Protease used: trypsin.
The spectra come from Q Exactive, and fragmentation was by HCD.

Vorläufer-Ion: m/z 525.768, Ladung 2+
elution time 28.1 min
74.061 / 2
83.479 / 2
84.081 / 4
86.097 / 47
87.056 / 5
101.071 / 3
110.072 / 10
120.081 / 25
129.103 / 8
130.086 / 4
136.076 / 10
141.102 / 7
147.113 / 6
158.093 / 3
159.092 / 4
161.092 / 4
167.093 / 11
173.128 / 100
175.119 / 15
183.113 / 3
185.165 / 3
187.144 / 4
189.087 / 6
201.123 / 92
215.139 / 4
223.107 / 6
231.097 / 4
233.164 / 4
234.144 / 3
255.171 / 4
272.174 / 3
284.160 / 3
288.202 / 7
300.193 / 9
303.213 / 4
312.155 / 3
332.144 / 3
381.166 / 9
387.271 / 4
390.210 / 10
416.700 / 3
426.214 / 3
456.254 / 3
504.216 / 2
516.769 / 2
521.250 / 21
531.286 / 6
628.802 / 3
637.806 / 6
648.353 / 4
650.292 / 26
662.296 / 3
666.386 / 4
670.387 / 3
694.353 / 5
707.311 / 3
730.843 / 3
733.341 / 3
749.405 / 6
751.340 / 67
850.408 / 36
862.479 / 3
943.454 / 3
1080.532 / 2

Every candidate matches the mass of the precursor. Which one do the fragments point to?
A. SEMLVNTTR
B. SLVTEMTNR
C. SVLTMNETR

SLVTEMTNR, labeled B. Matched b and y fragment ions: 1 for A, 8 for B and 4 for C.

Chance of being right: 99%
Peak labels:
a2: 173.13
b2: 201.12
y6: 751.34
Imm-L/I: 86.10
y7: 850.41
y5: 650.29
y4: 521.25
y1: 175.12
y3: 390.21
b3: 300.19
Imm-N: 87.06
int TE: 231.10
y7-H2O²⁺: 416.70
b2-H2O: 183.11
y1-NH3: 158.09
Imm-T: 74.06